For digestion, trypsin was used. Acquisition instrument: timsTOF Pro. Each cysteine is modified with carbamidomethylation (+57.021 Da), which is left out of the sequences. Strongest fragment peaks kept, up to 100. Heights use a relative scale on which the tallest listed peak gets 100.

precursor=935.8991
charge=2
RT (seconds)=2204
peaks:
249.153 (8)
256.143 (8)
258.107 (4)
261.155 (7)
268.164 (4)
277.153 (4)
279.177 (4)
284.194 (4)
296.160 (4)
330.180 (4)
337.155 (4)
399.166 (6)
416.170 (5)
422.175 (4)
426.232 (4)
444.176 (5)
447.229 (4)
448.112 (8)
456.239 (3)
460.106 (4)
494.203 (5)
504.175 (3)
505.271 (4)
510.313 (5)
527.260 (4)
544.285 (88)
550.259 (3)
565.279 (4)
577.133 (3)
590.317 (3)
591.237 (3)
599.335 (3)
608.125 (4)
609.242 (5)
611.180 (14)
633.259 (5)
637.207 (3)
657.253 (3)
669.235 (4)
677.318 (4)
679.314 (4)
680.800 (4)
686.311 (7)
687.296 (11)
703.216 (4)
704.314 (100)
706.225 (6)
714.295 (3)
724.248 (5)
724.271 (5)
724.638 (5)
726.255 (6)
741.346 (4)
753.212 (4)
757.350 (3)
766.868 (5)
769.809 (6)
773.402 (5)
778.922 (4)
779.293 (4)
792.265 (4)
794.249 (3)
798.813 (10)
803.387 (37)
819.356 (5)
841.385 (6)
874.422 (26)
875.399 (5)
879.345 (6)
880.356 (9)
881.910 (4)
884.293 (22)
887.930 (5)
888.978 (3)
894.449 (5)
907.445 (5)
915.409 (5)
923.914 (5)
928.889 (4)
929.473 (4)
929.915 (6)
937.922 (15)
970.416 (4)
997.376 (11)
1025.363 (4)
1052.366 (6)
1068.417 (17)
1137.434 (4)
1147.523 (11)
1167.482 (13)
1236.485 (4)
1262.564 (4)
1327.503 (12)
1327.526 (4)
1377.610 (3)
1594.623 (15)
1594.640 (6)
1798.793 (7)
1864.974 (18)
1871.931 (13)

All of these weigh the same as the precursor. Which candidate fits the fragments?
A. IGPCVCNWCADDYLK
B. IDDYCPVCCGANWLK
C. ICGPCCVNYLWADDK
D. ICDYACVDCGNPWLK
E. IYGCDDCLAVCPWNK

E fits best.

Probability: 99%
Annotation: y2 +NK at 261.155, y3 +W at 447.229, y4 +P at 544.285, y5 +C at 704.314, y6 +V at 803.387, y7 +A at 874.422, y9 +CL at 1147.523, y10 +D at 1262.564, y11 +D at 1377.610, y13 +GC at 1594.640, y14 2+ +Y at 879.345, b2 +IY at 277.153, b4 +GC at 494.203, b5 +D at 609.242, b6 +D at 724.271, b7 +C at 884.293, b8 +L at 997.376, b9 +A at 1068.417, b10 +V at 1167.482, b11 +C at 1327.503, y4-NH3 at 527.260, y5-NH3 at 687.296, internal-LAV at 284.194, internal-GCDD at 448.112, internal-DDCL at 504.175